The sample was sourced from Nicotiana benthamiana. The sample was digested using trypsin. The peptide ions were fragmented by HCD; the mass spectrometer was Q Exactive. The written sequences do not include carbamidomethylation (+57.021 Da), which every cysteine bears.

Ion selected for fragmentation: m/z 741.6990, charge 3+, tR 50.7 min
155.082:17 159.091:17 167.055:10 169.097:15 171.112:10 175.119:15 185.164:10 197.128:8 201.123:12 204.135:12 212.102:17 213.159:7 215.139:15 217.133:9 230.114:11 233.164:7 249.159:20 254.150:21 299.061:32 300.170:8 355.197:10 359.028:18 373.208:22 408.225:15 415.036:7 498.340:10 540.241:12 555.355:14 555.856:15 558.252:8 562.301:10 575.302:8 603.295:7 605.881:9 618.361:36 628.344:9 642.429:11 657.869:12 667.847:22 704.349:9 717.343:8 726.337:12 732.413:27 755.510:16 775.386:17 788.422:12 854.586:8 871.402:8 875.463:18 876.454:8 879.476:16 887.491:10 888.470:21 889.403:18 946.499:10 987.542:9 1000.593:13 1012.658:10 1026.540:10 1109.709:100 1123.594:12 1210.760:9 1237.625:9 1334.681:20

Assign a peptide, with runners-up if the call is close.
GLGGSGEPAYPGGPFFNPLGFGK - almost certain

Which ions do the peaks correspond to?
mz,ion
204.135,y2 +GK
408.225,y4 +GF
618.361,y6 +PL
732.413,y7 +N
879.476,y8 +F
1026.540,y9 +F
1123.594,y10 +P
562.301,y10(2+)
1237.625,y12 +GG
1334.681,y13 +P
667.847,y13(2+)
171.112,b2 +GL
558.252,b7
726.337,b9 +PA
889.403,b10 +Y
540.241,b7-H2O
871.402,b10-H2O
212.102,PGG internal
603.295,PFFNP internal

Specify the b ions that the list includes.
b2, b7, b9 and b10.

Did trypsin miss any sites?
Count: 0.